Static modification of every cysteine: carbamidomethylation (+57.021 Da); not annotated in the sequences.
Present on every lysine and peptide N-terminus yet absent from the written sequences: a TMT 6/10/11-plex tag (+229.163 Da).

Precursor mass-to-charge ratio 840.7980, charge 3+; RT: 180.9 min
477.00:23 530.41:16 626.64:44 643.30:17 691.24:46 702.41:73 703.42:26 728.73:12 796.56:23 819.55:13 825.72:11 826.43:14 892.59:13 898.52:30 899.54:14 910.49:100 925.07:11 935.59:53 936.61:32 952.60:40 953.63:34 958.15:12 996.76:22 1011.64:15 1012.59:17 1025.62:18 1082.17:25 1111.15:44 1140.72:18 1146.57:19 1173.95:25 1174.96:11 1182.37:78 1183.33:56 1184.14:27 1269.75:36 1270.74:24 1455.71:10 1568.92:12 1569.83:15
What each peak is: 477.00 y8++; 626.64 y10++; 643.30 y5; 691.24 y11++; 702.41 b5; 703.42 b5 M+1; 728.73 b11++; 898.52 b7; 899.54 b7 M+1; 910.49 y15++; 935.59 y8-NH3; 936.61 y8-NH3 M+1; 952.60 y8; 1011.64 b8; 1140.72 b9; 1173.95 b19++; 1269.75 b10; 1270.74 b10 M+1; 1455.71 b11; 1568.92 b12; 1569.83 b12 M+1
Leading candidate: AGNTEPVLEEWIPVLQRPSR (99%)
Mods: only the fixed ones | Precursor error: +0.9 ppm | Intensity explained: 59% | Bond coverage: 9 of 19 | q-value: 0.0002 | Taxon: Homo sapiens | Observed mass: 2519.372 Da

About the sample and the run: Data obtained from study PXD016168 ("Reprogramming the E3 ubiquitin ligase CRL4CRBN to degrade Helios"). This sample is of Homo sapiens origin. Conditions of this sample: run type: fraction series; strain: Jurkat; material: cells; health: T-cell acute lymphoblastic leukemia cell line; time: 4 hours; tmt channels: vehicle (DMSO) x3, ALV1 1 µM, ALV2 1 µM; fraction: 9. Protein cleavage by trypsin. Instrument used: Orbitrap Fusion Lumos. Fragmentation used: CID. MS2 resolution: low (0.5 m/z tolerance).